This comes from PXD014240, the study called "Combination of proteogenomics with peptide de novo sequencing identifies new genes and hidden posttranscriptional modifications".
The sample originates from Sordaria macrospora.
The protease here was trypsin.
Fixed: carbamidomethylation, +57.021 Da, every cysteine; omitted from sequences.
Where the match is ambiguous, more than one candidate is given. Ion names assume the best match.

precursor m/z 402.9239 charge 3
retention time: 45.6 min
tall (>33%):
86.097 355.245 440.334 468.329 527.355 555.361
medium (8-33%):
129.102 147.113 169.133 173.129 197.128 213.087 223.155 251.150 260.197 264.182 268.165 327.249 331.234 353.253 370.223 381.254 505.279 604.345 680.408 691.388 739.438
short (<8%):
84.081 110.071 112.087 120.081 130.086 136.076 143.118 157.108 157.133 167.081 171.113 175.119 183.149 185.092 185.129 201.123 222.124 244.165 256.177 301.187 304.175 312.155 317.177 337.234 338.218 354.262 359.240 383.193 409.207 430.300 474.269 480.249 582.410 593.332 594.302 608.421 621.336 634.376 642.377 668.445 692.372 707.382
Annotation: y1 +K 147.113 | y2 +L 260.197 | y3 +A 331.234 | y4 +V 430.300 | y5 +P 527.355 | y5²⁺ 264.182 | y6 +D 642.377 | y7 +P 739.438 | y7²⁺ 370.223 | b2 +RV 256.177 | b3 +V 355.245 | b4 +L 468.329 | b6 +PD 680.408 | y1-H2O 129.102 | y1-NH3 130.086 | b2-NH3²⁺ 120.081 | b3-H2O 337.234 | b3-NH3 338.218 | a3 327.249 | a4 440.334 | int. VA-CO 143.118 | int. AL-CO 157.133 | int. PV-CO 169.133 | int. VA 171.113 | int. PD-CO 185.092 | int. AL 185.129 | int. PV 197.128 | int. PD 213.087 | int. PVA 268.165 | int. DPV 312.155 | int. DPVA 383.193 | int. PDPV 409.207 | int. PDPVAL 593.332 | immonium K-NH3 84.081 | immonium L/I 86.097 | immonium R-NH3 112.087
Suggested sequence: RVVLPDPVALK
Confidence in the match: confident
Mods: none
Precursor error: +0.2 ppm
Bonds covered: 9 of 10
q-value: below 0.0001
Protein: STB6-like N-terminal domain-containing protein (SMACR_01584, A0A8S9A0B7)
Protein positions: 74-84
Stretches of unproven order: R1-V2